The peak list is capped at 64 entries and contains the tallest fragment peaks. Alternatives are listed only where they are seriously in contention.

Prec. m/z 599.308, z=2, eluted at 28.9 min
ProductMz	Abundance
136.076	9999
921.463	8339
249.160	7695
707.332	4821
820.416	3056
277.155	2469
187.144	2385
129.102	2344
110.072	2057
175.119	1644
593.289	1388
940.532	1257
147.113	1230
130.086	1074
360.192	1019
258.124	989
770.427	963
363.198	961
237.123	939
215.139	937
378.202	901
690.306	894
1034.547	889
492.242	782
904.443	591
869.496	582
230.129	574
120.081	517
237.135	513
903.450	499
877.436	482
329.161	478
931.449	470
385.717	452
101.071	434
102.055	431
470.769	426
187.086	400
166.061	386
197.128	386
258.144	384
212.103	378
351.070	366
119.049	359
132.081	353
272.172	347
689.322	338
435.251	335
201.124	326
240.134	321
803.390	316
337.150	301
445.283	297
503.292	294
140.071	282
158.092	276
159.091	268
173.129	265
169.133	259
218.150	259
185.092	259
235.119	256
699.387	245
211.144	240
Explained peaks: 175.119 -> y1 | 363.198 -> y3 | 492.242 -> y4 | 593.289 -> y5 | 707.332 -> y6 | 820.416 -> y7 | 921.463 -> y8 | 1034.547 -> y9 | 277.155 -> b2 | 378.202 -> b3 | 158.092 -> y1-NH3 | 689.322 -> y6-H2O | 690.306 -> y6-NH3 | 803.390 -> y7-NH3 | 903.450 -> y8-H2O | 360.192 -> b3-H2O | 904.443 -> b8-H2O | 249.160 -> a2 | 187.144 -> int LT-CO | 197.128 -> int LT-H2O | 215.139 -> int LT | 102.055 -> imm E | 136.076 -> imm Y
Leading candidate: YLTLNTESTR, 99%
Modifications: none | Share of listed intensity explained: 69% | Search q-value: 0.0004 | Protein: Cholinesterase (BCHE, P06276) | Organism: Homo sapiens | Precursor neutral mass: 1196.601 Da

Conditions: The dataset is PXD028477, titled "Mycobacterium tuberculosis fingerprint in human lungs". Species in the dataset: Homo sapiens and Mycobacterium tuberculosis H37Rv. Experimental condition: material: exhaled breath condensate; extract: total protein, trypsin digest. Proteins were proteolysed with trypsin. The measurements were made on Q Exactive HF-X.